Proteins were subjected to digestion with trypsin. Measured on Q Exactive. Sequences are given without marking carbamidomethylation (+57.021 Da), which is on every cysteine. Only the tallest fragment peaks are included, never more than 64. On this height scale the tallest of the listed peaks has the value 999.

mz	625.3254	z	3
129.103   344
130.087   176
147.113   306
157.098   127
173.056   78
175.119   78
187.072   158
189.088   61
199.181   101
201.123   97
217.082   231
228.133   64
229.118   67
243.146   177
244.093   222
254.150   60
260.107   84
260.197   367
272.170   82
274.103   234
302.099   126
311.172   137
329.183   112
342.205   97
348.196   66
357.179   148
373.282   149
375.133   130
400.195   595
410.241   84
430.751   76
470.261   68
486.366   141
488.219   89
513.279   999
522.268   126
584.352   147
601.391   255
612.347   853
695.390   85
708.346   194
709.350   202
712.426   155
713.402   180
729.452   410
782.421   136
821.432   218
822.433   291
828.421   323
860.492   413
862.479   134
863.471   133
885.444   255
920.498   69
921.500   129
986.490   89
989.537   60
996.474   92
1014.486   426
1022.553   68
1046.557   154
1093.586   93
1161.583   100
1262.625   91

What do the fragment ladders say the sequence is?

Precursor record: m/z 625.3254 | charge 3+ | neutral mass 1872.954 Da.

Here is the y series, read from the C-terminus and starting from water plus a proton (19.018):
y1 147.113: +128.095 = K
y2 260.197: +113.084 = L/I
y3 373.282: +113.085 = L/I
y4 486.366: +113.084 = L/I
y5 601.391: +115.025 = D
y6 729.452: +128.061 = Q
y7 860.492: +131.040 = M
y8 989.537: +129.045 = E
y9 1046.557: +57.020 = G
y10 1161.583: +115.026 = D
y11 1262.625: +101.042 = T
From the final y ion to the whole peptide (MH+): 611.34 = a stretch that the mass alone does not identify

b series, N-terminal residue first, counted from a proton (1.007):
b 400.195: +399.188 = a stretch that the mass alone does not identify
b 513.279: +113.084 = L/I
b 612.347: +99.068 = V
b 713.402: +101.055 = T
b 828.421: +115.019 = D
b 885.444: +57.023 = G
b 1014.486: +129.042 = E

From these steps alone: [gap 399.188]LVTDGEMQDLLLK. Read L as L or I.

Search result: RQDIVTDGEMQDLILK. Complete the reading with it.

RQD accounts for the 399.188 gap (calc. 399.187).
Calculated mass 1872.962 Da; observed 1872.954 Da.

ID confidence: confident
Peak identities: 129.103 y1-H2O, 130.087 y1-NH3, 147.113 y1, 173.056 int. DG, 187.072 int. GE, 189.088 int. TD-CO, 201.123 int. VT, 217.082 int. TD, 229.118 int. DI, 244.093 int. QD, 260.107 int. MQ, 260.197 y2, 274.103 int. TDG, 302.099 int. DGE, 342.205 int. DLI, 348.196 b6-H2O^2, 357.179 int. QDI, 373.282 y3, 375.133 int. MQD, 400.195 b3, 430.751 y7^2, 470.261 int. QDLI, 486.366 y4, 488.219 int. MQDL, 513.279 b4, 584.352 a5, 601.391 y5, 612.347 b5, 695.390 b6-H2O, 712.426 y6-NH3, 713.402 b6, 729.452 y6, 828.421 b7, 860.492 y7, 885.444 b8, 986.490 a9, 989.537 y8, 996.474 b9-H2O, 1014.486 b9, 1046.557 y9, 1161.583 y10, 1262.625 y11
Likely also present: GVATVIWSYPR, 2+, precursor 624.84. Ions: 157.098 b2, 175.119 y1, 228.133 b3, 272.170 y2, 329.183 b4, 522.268 y4, 708.346 y5, 821.432 y6, 920.498 y7